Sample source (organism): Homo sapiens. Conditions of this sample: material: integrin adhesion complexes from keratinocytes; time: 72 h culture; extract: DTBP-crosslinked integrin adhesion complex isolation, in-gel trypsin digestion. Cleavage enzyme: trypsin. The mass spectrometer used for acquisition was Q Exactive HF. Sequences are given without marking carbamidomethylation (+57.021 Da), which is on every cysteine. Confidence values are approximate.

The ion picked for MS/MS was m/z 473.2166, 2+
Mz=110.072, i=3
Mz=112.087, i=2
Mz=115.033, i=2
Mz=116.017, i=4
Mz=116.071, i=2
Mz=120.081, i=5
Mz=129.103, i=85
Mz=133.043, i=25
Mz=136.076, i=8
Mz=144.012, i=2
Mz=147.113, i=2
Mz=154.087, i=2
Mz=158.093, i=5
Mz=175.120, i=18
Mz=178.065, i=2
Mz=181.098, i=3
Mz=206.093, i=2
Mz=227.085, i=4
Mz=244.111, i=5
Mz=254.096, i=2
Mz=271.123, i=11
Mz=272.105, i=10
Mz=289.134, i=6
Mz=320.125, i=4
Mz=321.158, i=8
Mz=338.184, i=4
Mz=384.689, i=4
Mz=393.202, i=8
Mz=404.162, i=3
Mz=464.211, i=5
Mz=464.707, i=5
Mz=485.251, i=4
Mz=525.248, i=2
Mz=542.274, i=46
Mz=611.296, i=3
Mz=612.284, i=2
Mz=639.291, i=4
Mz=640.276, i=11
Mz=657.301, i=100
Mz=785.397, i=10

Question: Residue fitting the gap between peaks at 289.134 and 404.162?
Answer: The peaks are 115.028 apart, matching asparagine (N) with deamidation with residue mass 115.027.

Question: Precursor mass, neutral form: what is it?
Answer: The calculation (m/z − 1.00728) × 2 returns 944.419 Da.

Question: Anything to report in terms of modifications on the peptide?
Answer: Yes, specifically deamidation on N3.

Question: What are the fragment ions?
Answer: 112.087: imm(R-NH3), 120.081: imm(F), 133.043: a(1), 136.076: imm(Y), 158.093: y(1)-NH3, 175.120: y(1), 271.123: b(2)-H2O, 272.105: b(2)-NH3, 289.134: b(2), 320.125: int N[Deamidated]GF, 321.158: y(2)-NH3, 338.184: y(2), 384.689: y(6)-NH3^2, 393.202: y(6)^2, 404.162: b(3), 464.211: parent-H2O^2, 464.707: parent-NH3^2, 485.251: y(3), 525.248: y(4)-NH3, 542.274: y(4), 640.276: y(5)-NH3, 657.301: y(5), 785.397: y(6)

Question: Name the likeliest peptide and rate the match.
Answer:
1) CKN[Deamidated]GFYR, very high

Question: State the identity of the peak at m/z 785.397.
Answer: The m/z 785.397 peak is y(6), meaning the last 6 residues (KNGFYR), charge 1+.